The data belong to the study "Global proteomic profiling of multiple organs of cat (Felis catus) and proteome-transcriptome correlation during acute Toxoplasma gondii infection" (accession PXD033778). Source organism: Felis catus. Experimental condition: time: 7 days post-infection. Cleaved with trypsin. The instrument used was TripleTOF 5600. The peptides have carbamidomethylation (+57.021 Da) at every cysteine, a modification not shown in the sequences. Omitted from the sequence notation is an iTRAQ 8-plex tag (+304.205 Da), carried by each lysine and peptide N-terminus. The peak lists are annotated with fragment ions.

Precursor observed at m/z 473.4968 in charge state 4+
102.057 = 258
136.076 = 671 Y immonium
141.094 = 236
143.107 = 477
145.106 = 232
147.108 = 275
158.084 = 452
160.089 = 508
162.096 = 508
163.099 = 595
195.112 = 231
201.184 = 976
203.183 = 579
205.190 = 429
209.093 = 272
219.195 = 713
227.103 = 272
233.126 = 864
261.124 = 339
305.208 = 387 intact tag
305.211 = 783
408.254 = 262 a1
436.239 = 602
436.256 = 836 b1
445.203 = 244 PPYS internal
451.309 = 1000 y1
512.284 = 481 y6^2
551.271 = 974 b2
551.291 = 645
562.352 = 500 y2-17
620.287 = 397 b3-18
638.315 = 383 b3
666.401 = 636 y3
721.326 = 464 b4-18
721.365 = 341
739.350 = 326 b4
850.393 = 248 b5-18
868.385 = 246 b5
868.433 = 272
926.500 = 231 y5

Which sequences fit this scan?
MDSTEPPYSQK (near certain)